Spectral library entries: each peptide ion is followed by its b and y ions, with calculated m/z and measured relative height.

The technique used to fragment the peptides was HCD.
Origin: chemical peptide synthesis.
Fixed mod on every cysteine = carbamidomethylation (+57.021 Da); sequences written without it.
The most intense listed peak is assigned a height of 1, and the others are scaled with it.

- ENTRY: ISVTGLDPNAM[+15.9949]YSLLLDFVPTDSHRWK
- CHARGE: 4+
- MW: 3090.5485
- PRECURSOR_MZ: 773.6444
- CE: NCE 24
(1203.599 0.143) y20++
(1062.533 0.286) y17++
(1026.512 0.571) y8+
(989.015 0.857) y16++
(968.505 0.286) b10+
(931.462 0.428) y24+++
(907.483 0.857) y15++
(897.468 0.286) b9+
(863.967 0.571) y14++
(841.078 0.428) y21+++
(807.425 0.857) y13++
(802.735 0.857) y20+++
(770.384 0.286) y19+++
(750.883 1.000) y12++
(713.384 0.143) y5+
(694.341 0.571) y11++
(686.372 0.571) b7+
(636.828 0.286) y10++
(605.325 0.286) y15+++
(571.345 0.428) b6+
(513.759 0.428) y8++
(401.239 0.286) b4+
(201.123 0.571) b2+
$$$$

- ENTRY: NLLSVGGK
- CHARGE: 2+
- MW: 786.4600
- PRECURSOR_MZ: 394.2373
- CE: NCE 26
(673.424 0.060) y7+
(560.340 1.000) y6+
(447.256 0.490) y5+
(360.224 0.130) y4+
(341.218 0.060) b3+
(337.216 0.010) y7++
(261.156 0.240) y3+
(228.134 0.180) b2+
(204.134 0.050) y2+
(147.113 0.030) y1+
$$$$

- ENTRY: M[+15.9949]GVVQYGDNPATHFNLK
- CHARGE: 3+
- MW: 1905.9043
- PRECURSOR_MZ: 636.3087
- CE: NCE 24
(1376.659 0.031) y12+
(1213.596 0.031) y11+
(1041.548 0.021) y9+
(980.414 0.052) b9+
(927.505 0.094) y8+
(880.442 0.115) y16++
(866.371 0.042) b8+
(851.931 0.094) y15++
(830.452 0.031) y7+
(802.397 1.000) y14++
(759.415 0.094) y6+
(752.863 0.365) y13++
(694.323 0.042) b6+
(688.833 0.469) y12++
(658.367 0.062) y5+
(607.302 0.240) y11++
(578.791 0.021) y10++
(531.260 0.073) b5+
(521.277 0.177) y9++
(464.256 0.146) y8++
(403.201 0.135) b4+
(380.211 0.010) y6++
(374.240 0.031) y3+
(329.687 0.010) y5++
(304.133 0.740) b3+
(260.197 0.021) y2+
(205.064 0.229) b2+
(147.113 0.031) y1+
$$$$

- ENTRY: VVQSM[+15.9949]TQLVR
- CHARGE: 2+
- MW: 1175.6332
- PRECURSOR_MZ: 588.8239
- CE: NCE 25
(1077.572 0.030) y9+
(1002.529 0.050) b9+
(978.504 0.850) y8+
(903.460 0.050) b8+
(850.445 0.900) y7+
(790.376 0.030) b7+
(763.413 0.170) y6+
(662.318 0.020) b6+
(616.378 0.270) y5+
(561.270 0.050) b5+
(539.290 0.280) y9++
(515.330 0.120) y4+
(489.755 1.000) y8++
(425.726 0.010) y7++
(414.235 0.050) b4+
(387.271 0.180) y3+
(382.210 0.020) y6++
(327.203 0.300) b3+
(274.187 0.160) y2+
(199.144 0.540) b2+
(175.119 0.270) y1+
$$$$

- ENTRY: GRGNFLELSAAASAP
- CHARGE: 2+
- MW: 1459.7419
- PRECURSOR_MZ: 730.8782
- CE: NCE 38
(1274.649 0.030) b13+
(1116.580 0.010) b11+
(1045.542 0.020) b10+
(974.505 0.030) b9+
(887.473 0.040) b8+
(774.389 0.160) b7+
(645.347 0.060) b6+
(532.263 0.030) b5+
(487.756 0.020) b9++
(444.240 0.020) b8++
(387.698 0.030) b7++
(385.194 0.010) b4+
(214.130 0.010) b2+
(187.108 1.000) y2+
$$$$

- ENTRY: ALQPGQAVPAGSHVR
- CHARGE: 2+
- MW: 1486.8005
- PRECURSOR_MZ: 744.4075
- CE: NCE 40
(1175.628 0.410) y12+
(1078.575 0.100) y11+
(1021.554 0.030) y10+
(893.495 0.160) y9+
(822.458 0.150) y8+
(723.390 1.000) y7+
(626.337 0.040) y6+
(555.300 0.050) y5+
(498.278 0.020) y4+
(411.246 0.040) y3+
(362.198 0.030) y7++
(313.187 0.040) b3+
(274.187 0.040) y2+
(185.128 0.140) b2+
(175.119 0.120) y1+
$$$$

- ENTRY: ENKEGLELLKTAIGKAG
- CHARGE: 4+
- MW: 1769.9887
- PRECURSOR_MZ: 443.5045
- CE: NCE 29
(858.541 0.085) y9+
(800.378 0.034) b7+
(745.457 0.288) y8+
(700.411 0.034) y14++
(671.336 0.034) b6+
(635.890 0.051) y13++
(617.362 0.627) y7+
(607.379 0.051) y12++
(558.252 0.068) b5+
(550.837 0.864) y11++
(547.989 0.102) y16+++
(516.314 0.288) y6+
(509.975 0.085) y15+++
(486.316 0.932) y10++
(445.277 0.458) y5+
(429.774 0.559) y9++
(373.232 0.475) y8++
(372.188 0.034) b3+
(336.172 0.034) b6++
(332.193 1.000) y4+
(324.546 0.051) y10+++
(286.852 0.017) y9+++
(275.171 0.153) y3+
(258.661 0.017) y6++
(244.093 0.034) b2+
(223.142 0.102) y5++
(147.076 0.186) y2+
$$$$

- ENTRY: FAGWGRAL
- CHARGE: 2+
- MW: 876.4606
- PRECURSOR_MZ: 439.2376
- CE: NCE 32
(730.399 0.410) y7+
(659.362 1.000) y6+
(602.341 0.140) y5+
(416.262 0.300) y4+
(359.240 0.010) y3+
(301.674 0.010) y5++
(276.134 0.040) b3+
(219.113 0.200) b2+
(203.139 0.020) y2+
(132.102 0.010) y1+
$$$$

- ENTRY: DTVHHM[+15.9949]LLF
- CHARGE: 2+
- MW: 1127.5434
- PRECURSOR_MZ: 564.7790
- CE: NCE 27
(963.472 0.060) b8+
(912.476 0.010) y7+
(850.388 0.270) b7+
(813.408 0.040) y6+
(737.304 0.110) b6+
(676.349 0.020) y5+
(590.268 0.040) b5+
(507.266 0.020) y8++
(482.239 0.460) b8++
(456.742 0.020) y7++
(453.209 0.020) b4+
(425.697 1.000) b7++
(369.155 0.240) b6++
(279.170 0.120) y2+
(217.082 0.020) b2+
(166.086 0.090) y1+
$$$$

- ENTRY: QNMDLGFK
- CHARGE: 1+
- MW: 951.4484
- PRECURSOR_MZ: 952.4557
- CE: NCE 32
(806.350 0.180) b7+
(710.354 0.220) y6+
(659.282 0.120) b6+
(602.260 0.130) b5+
(579.314 0.220) y5+
(489.176 0.240) b4+
(464.287 1.000) y4+
(351.203 0.570) y3+
(294.181 0.130) y2+
(243.109 0.150) b2+
(147.113 0.090) y1+
$$$$

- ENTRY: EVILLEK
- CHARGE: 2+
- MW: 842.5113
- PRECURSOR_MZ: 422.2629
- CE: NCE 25
(714.476 0.030) y6+
(615.408 0.700) y5+
(502.324 1.000) y4+
(389.239 0.730) y3+
(342.202 0.010) b3+
(308.207 0.280) y5++
(276.155 0.290) y2+
(251.665 0.020) y4++
(229.118 0.110) b2+
(147.113 0.140) y1+
$$$$

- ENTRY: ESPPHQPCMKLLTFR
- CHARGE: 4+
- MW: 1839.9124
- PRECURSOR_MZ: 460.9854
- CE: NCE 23
(764.400 0.020) y12++
(715.873 0.030) y11++
(649.403 0.040) y5+
(647.344 0.040) y10++
(583.315 0.140) y9++
(571.297 0.040) y14+++
(542.287 1.000) y13+++
(536.319 0.050) y4+
(534.788 0.020) y8++
(509.936 0.890) y12+++
(477.585 0.180) y11+++
(454.773 0.030) y7++
(423.235 0.090) y3+
(389.212 0.060) y9+++
(322.187 0.030) y2+
(217.082 0.020) b2+
(175.119 0.010) y1+
$$$$

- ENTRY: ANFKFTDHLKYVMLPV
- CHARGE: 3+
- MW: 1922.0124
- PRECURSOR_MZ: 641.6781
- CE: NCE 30
(1074.537 0.040) b9+
(961.453 0.010) b8+
(854.948 0.170) b14++
(824.394 0.030) b7+
(798.406 0.100) b13++
(732.885 0.050) b12++
(731.892 0.010) y12++
(683.351 0.030) b11++
(658.358 0.020) y11++
(608.319 0.010) b5+
(601.819 0.020) b10++
(481.230 0.010) b8++
(333.156 0.030) b3+
(328.223 0.020) y3+
(215.139 1.000) y2+
(186.087 0.070) b2+
(118.086 0.030) y1+
$$$$